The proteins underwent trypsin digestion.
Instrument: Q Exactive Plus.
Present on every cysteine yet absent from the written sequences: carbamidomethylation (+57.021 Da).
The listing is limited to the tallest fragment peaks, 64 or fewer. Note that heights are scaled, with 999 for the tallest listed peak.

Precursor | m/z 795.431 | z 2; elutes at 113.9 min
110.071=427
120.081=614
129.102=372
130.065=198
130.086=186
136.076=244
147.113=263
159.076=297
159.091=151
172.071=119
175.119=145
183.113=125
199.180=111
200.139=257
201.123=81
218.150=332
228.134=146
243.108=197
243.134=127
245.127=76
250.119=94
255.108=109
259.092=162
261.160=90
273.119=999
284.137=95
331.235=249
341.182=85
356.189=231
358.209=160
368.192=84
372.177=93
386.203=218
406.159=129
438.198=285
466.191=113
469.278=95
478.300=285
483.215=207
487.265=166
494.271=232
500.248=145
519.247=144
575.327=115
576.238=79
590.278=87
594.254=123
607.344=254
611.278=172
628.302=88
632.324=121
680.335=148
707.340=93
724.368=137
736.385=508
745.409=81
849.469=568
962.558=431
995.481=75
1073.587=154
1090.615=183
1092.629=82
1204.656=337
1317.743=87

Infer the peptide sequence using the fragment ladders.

The precursor at m/z 795.431, charge 2+, has a neutral mass of 1588.847 Da.

y ions read from the C-terminal end; the starting point is water plus a proton (19.018):
y1 147.113: +128.095 = K
y2 218.150: +71.037 = A
y3 331.235: +113.085 = L/I
y4 478.300: +147.065 = F
y5 607.344: +129.044 = E
y6 736.385: +129.041 = E
y7 849.469: +113.084 = L/I
y8 962.558: +113.089 = L/I
y9 1090.615: +128.057 = Q
y10 1204.656: +114.041 = N
y11 1317.743: +113.087 = L/I
Last y -> MH+ (whole peptide): 272.11 = a gap that this step does not resolve

Take a proton (1.007) as the start and read the b series from the N-terminus:
b2 159.076: +158.069 = a gap consistent with A + S, or G + T
b3 273.119: +114.043 = N
b4 386.203: +113.084 = L/I
b5 500.248: +114.045 = N
b6 628.302: +128.054 = Q

These steps get as far as [158.069]NLNQLLEEFLAK, leaving the gaps open. Mass does not tell L from I, so L stands for either.

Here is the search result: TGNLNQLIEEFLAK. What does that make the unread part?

158.069 Da is TG, whose residues add up to 158.069.
Whole peptide: calculated 1588.846 Da, measured 1588.847.

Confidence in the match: 99%
What each peak is: 147.113 = y1, 218.150 = y2, 331.235 = y3, 478.300 = y4, 607.344 = y5, 736.385 = y6, 849.469 = y7, 962.558 = y8, 1090.615 = y9, 1204.656 = y10, 1317.743 = y11, 159.076 = b2, 273.119 = b3, 386.203 = b4, 500.248 = b5, 628.302 = b6, 129.102 = y1-H2O, 130.086 = y1-NH3, 200.139 = y2-H2O, 201.123 = y2-NH3, 1073.587 = y9-NH3, 255.108 = b3-H2O, 368.192 = b4-H2O, 483.215 = b5-NH3, 611.278 = b6-NH3, 724.368 = b7-NH3, 245.127 = a3, 358.209 = a4, 172.071 = GN internal, 228.134 = NL internal, 243.108 = NQ internal, 243.134 = IE internal, 259.092 = EE internal, 261.160 = FL internal, 372.177 = IEE internal, 406.159 = EEF internal, 469.278 = LNQL internal, 519.247 = IEEF internal, 120.081 = imm(F)